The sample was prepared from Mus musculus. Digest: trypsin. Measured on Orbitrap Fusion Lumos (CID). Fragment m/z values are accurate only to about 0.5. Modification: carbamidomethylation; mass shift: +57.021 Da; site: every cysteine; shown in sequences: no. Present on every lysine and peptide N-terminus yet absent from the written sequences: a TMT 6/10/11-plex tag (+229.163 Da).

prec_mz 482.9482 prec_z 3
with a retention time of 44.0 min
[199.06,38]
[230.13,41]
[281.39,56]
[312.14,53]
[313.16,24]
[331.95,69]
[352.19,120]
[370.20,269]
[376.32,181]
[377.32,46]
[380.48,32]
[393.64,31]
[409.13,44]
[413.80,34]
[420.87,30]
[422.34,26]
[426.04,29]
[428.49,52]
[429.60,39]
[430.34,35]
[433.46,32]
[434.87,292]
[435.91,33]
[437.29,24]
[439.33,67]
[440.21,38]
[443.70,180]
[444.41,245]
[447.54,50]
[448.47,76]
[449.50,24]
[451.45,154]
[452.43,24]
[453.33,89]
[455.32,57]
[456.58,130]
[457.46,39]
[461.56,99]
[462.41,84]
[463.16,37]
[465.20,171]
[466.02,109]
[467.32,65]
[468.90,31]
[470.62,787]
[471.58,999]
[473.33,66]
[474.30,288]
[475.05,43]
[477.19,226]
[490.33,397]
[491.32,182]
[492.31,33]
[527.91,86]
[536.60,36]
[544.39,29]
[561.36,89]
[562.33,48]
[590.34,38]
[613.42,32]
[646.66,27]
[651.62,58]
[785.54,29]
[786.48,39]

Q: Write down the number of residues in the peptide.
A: It contains 10 residues.

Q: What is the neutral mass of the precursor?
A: It comes to 1445.823 Da, via (m/z − 1.00728) × 3.

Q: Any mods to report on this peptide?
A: No reportable modification.

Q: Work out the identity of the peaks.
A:
- 376.32: y1
- 490.33: y2
- 561.36: y3
- 613.42: b4
- 785.54: b6
- 443.70: b7++
- 434.87: b7-H2O++
- 470.62: b8-H2O++
- 471.58: a3
- 477.19: prec-H2O+++
- 377.32: y1 isotope

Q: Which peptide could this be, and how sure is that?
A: VVANGDTANK [confident]

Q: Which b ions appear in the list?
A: b4, b6 and b7.